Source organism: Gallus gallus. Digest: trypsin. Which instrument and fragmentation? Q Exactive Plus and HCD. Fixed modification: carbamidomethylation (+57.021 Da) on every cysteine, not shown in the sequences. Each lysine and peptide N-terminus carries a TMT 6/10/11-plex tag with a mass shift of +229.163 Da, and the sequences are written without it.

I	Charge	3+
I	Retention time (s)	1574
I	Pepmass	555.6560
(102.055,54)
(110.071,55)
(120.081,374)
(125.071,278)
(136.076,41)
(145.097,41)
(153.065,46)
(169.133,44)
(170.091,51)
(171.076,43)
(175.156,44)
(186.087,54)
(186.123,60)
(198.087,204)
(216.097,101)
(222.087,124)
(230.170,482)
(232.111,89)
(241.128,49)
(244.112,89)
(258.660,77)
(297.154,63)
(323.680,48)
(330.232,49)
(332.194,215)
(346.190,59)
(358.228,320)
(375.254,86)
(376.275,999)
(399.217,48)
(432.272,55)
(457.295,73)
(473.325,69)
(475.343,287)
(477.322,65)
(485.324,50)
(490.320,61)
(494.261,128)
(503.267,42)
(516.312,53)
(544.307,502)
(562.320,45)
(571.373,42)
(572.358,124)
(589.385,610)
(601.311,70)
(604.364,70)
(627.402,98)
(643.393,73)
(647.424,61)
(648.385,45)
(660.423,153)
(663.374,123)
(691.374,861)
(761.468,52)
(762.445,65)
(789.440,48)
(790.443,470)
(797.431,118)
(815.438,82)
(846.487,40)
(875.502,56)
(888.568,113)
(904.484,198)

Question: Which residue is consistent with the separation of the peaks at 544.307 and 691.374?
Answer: Difference 147.067, in line with phenylalanine (F) (residue mass 147.068).

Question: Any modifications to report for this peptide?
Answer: No, there is none to report.

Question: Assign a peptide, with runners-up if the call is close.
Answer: QWFVNTANVK
Est. probability: 0.99

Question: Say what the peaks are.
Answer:
376.275	y1
691.374	b3
589.385	y3
544.307	b2
230.170	whole tag
790.443	b4
120.081	immonium F
358.228	b1
475.343	y2
198.087	int. NT-H2O
904.484	b5
660.423	y4
572.358	y3-NH3
663.374	a3
216.097	int. NT
643.393	y4-NH3
762.445	a4
186.087	int. AN
516.312	a2
761.468	y5
330.232	a1
571.373	y3-H2O

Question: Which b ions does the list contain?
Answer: b1, b2, b3, b4 and b5.

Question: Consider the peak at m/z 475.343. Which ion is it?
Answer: The ion y2 accounts for m/z 475.343: the last 2 residues (VK), charge 1+.